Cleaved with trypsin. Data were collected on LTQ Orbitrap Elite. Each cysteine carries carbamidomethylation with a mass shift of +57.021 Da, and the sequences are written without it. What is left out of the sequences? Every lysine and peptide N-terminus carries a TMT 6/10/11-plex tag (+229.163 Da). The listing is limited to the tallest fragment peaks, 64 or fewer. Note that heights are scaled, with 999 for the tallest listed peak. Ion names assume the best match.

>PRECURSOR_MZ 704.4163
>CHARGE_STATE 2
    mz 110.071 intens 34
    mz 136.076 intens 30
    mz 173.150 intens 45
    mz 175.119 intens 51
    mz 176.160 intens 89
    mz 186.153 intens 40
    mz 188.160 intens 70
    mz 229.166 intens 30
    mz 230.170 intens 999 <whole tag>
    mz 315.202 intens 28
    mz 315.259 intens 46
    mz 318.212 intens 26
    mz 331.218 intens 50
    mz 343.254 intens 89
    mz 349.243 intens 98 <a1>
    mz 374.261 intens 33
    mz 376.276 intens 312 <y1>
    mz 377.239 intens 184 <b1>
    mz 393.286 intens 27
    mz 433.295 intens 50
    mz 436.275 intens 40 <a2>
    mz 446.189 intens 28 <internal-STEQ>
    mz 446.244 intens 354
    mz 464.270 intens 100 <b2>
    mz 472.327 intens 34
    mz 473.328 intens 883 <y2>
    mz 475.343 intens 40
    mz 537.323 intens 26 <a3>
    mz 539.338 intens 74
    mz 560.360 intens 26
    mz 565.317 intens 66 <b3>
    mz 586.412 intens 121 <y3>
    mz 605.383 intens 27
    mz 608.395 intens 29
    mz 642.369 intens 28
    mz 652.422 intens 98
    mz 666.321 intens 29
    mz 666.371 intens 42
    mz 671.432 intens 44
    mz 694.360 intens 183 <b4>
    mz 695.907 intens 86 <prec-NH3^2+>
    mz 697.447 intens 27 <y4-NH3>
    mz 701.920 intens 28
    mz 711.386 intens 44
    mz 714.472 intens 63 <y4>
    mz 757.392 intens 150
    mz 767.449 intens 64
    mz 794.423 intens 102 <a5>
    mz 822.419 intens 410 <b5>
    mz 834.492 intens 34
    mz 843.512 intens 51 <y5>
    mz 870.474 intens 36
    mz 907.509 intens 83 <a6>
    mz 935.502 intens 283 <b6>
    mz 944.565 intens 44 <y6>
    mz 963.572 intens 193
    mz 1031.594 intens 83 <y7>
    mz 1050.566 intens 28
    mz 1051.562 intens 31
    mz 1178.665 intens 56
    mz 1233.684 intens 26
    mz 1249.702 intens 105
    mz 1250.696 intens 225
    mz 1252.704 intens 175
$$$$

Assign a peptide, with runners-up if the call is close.
- FSTEQLPK - 0.99

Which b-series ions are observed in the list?
b1, b2, b3, b4, b5 and b6.